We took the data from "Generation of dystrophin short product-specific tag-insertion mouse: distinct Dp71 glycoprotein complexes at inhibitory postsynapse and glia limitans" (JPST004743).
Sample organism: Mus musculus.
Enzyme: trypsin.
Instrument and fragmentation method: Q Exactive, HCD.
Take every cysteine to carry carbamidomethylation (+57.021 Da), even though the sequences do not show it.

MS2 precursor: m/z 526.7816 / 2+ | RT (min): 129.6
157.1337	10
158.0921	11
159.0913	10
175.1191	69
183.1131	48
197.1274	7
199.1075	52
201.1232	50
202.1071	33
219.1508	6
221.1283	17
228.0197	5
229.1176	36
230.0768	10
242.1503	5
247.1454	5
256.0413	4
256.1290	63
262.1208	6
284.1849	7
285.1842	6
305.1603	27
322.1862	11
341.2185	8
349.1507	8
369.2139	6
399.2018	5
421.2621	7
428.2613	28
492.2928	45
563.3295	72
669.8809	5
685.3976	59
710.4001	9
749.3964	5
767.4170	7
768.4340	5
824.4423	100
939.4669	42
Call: LDGGFAAVFR
How sure: firm
Modifications: none
Mass error: +3.4 ppm
Backbone bonds with an ion: 9 of 9
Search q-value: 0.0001
Organism: Mus musculus
Observed mass: 1051.549 Da
Residues the ladder does not order: none
Peaks accounted for:
| m/z | ion |
|---|---|
| 158.0921 | y1-NH3 |
| 175.1191 | y1 |
| 201.1232 | a2 |
| 219.1508 | internal VF-CO |
| 229.1176 | b2 |
| 230.0768 | internal DGG |
| 242.1503 | internal AAV |
| 247.1454 | internal VF |
| 262.1208 | internal GGF |
| 305.1603 | y2-NH3 |
| 322.1862 | y2 |
| 421.2621 | y3 |
| 492.2928 | y4 |
| 563.3295 | y5 |
| 710.4001 | y6 |
| 767.4170 | y7 |
| 824.4423 | y8 |
| 939.4669 | y9 |